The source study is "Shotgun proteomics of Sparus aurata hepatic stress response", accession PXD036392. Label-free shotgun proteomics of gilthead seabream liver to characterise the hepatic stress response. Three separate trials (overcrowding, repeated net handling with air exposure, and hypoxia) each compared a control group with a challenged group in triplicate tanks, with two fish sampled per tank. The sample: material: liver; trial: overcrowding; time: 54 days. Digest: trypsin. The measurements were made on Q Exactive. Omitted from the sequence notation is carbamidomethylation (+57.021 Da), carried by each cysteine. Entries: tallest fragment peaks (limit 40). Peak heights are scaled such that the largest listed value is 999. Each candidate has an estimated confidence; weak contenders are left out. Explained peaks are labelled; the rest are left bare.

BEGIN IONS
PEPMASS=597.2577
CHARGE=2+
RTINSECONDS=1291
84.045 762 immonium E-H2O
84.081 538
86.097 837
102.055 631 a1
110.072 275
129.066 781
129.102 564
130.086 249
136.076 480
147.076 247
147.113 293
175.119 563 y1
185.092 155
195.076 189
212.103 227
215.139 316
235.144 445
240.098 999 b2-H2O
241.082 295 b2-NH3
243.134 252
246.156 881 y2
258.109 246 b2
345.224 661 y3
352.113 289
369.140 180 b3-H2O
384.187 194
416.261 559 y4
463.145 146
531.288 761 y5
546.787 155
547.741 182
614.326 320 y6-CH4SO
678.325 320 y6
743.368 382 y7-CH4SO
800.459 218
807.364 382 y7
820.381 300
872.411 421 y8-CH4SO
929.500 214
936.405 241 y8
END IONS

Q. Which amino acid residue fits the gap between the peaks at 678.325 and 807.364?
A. The interval measures 129.039 and matches glutamate (E), residue mass 129.043.

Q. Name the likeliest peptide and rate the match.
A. EQEEM(ox)DAVAR
How sure: very strong, 99%

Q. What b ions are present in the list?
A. b2.

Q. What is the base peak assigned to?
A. m/z 240.098, ion b2-H2O, the first 2 residues (EQ), charge 1+ after loss of water.

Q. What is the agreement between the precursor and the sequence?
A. The theoretical value, m/z 597.2588, yields a relative error of -1.8 ppm.

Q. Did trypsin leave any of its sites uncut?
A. No missed cleavages.